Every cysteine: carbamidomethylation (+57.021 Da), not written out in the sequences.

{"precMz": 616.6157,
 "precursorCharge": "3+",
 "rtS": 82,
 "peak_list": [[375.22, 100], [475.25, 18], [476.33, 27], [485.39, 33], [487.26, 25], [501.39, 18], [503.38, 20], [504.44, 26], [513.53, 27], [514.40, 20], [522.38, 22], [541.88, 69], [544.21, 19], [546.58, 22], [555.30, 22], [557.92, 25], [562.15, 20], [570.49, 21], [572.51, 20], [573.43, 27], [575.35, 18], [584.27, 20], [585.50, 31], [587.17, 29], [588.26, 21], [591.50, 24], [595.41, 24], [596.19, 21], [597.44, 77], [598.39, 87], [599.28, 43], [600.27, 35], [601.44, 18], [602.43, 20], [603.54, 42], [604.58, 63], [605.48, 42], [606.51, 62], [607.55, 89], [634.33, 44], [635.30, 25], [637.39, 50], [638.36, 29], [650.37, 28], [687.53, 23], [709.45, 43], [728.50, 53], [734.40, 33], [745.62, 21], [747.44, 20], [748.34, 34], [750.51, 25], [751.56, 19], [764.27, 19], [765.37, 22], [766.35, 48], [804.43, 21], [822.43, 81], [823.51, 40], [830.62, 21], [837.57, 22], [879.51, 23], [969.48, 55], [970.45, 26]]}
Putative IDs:
1. TSASQYALFLEDEW(+31.99)R [85%]
PTMs: dioxidation on W14
Monoisotopic mass: 1846.8374 Da
Error: -6.5 ppm
Bonds covered: 10 of 14
Stretches of unproven order: T1-S2, A3-Q5, Y6-A7
Peak annotations: y2-H2O (375.22); b5 (475.25); b9^2+ (485.39); y3 (522.38); b10^2+ (541.88); y8^2+ (570.49); b11^2+ (606.51); y4 (637.39); y10^2+ (687.53); b7 (709.45); b13^2+ (728.50); y5 (766.35); b8-H2O (804.43); b8 (822.43); b8 isotope (823.51); y13^2+ (830.62); b14^2+ (837.57); y6 (879.51); b9 (969.48); b9 isotope (970.45)

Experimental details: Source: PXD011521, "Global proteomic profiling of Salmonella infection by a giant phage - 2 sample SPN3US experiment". Digestion enzyme: trypsin. What were the spectra measured on? LTQ Orbitrap Velos. MS2 resolution: low (0.5 m/z tolerance).